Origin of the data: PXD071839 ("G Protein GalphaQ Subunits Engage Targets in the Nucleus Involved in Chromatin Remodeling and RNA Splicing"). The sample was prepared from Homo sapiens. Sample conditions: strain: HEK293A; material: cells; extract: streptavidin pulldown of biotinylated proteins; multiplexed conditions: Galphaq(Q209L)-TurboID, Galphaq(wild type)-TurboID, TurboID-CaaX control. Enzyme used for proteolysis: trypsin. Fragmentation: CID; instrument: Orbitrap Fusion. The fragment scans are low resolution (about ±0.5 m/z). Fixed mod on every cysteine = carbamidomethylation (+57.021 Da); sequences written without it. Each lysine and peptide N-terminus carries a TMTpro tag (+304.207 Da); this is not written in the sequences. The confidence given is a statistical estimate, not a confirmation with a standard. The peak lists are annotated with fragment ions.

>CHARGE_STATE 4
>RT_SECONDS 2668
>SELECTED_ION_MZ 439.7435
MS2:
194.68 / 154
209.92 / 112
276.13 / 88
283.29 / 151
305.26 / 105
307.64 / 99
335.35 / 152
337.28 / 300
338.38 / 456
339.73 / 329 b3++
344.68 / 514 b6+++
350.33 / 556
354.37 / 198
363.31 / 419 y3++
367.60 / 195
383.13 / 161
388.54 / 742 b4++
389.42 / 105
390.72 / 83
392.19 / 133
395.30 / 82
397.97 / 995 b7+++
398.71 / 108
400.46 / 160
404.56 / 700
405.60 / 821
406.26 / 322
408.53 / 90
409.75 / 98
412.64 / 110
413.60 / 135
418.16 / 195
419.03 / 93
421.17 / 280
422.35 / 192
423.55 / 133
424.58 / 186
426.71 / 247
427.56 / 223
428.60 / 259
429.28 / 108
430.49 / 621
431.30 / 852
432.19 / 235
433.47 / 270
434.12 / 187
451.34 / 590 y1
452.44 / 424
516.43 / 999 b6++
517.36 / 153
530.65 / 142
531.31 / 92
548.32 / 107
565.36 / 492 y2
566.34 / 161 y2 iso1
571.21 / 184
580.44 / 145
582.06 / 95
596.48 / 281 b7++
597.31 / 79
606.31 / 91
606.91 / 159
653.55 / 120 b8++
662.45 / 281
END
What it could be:
1. HHVPQQCNK | 95%
Theoretical neutral mass: 1754.9496 Da; Mass error: -2.6 ppm; Bonds covered: 5 of 8